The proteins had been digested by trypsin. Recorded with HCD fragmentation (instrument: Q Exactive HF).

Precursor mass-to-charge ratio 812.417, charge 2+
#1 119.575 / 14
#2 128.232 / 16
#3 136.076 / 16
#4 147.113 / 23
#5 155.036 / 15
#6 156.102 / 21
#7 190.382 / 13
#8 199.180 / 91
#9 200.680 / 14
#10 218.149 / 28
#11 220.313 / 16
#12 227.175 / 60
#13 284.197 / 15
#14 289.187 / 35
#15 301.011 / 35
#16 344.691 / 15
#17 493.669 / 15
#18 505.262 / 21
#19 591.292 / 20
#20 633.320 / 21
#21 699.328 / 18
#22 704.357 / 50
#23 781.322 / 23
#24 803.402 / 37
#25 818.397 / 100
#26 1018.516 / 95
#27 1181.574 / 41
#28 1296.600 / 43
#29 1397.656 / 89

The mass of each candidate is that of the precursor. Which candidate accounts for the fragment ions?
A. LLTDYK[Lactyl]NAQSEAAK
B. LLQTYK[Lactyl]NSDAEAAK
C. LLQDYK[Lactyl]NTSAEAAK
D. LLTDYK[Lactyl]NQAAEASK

The answer is A. In terms of matched b and y ions, the counts are 14 for A, 6 for B, 7 for C and 11 for D.

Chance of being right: 90%
Peak identities:
imm(Y) 136.076
y1 147.113
a2 199.180
y2 218.149
b2 227.175
y3 289.187
y5 505.262
y10++ 591.292
y6 633.320
y12++ 699.328
y7 704.357
p-H2O++ 803.402
y8 818.397
y9 1018.516
y10 1181.574
y11 1296.600
y12 1397.656